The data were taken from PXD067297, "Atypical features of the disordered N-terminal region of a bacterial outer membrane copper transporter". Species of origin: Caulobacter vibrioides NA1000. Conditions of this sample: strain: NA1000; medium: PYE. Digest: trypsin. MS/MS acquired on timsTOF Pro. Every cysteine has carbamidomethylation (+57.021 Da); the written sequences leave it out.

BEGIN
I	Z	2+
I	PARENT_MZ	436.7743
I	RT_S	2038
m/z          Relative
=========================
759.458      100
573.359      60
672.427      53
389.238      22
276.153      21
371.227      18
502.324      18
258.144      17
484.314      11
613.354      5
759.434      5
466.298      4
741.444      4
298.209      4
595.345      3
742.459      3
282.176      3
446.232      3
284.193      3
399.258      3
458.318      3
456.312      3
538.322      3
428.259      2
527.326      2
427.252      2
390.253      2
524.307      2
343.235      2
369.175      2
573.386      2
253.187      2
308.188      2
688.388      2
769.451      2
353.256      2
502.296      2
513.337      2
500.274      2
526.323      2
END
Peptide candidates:
- ISVALLEK | 99%
Modified residues: none
Formula: C40H73N9O12
Error: -4.4 ppm
Explained intensity: 85%
Protein match: Electron transfer flavoprotein-ubiquinone oxidoreductase (fzeA, A0A0H3C7Z9)
Location: 41-48
Species: Caulobacter vibrioides
Measured neutral mass: 871.534 Da
Interpreted peaks: {"258.144": "y2-H2O", "276.153": "y2", "284.193": "int VAL", "298.209": "int ALL", "343.235": "a4", "371.227": "b4", "389.238": "y3", "427.252": "int ALLE", "428.259": "precursor-NH3^2+", "466.298": "b5-H2O", "484.314": "b5", "502.324": "y4", "573.359": "y5", "672.427": "y6", "741.444": "y7-H2O", "759.458": "y7"}